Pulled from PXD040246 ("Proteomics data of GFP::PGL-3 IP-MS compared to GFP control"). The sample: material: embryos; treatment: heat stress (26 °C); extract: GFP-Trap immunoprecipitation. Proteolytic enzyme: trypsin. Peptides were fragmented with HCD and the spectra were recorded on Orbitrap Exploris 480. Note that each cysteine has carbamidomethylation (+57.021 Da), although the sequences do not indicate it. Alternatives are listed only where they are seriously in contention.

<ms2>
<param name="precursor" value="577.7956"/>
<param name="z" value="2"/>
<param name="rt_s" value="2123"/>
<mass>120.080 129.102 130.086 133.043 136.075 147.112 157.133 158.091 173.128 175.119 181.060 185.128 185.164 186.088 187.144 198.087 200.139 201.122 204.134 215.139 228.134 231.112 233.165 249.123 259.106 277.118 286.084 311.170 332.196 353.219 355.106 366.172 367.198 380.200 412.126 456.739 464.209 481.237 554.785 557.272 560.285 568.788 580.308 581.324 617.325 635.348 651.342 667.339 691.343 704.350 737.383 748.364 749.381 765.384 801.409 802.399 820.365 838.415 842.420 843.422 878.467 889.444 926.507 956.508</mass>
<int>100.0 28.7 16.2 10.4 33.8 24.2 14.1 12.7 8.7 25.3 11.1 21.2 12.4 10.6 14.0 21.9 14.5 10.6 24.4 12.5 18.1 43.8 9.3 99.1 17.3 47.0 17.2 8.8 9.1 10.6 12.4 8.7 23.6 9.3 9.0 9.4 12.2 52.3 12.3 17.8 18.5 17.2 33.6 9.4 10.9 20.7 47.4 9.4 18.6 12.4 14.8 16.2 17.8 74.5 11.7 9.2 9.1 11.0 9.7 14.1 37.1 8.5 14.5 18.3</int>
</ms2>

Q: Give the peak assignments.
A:
| m/z | ion |
|---|---|
| 120.080 | imm(F) |
| 129.102 | y1-H2O |
| 130.086 | y1-NH3 |
| 136.075 | imm(Y) |
| 147.112 | y1 |
| 158.091 | NA-CO internal |
| 186.088 | NA internal |
| 200.139 | LN-CO internal |
| 204.134 | y2 |
| 228.134 | LN internal |
| 249.123 | a2 |
| 259.106 | b2-H2O |
| 277.118 | b2 |
| 367.198 | y3 |
| 464.209 | y4-NH3 |
| 481.237 | y4 |
| 557.272 | b5-H2O |
| 568.788 | p-H2O++ |
| 580.308 | y5 |
| 651.342 | y6 |
| 748.364 | y7-NH3 |
| 765.384 | y7 |
| 878.467 | y8 |

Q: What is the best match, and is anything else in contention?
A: {"EFLNAVNYGK": "99%"}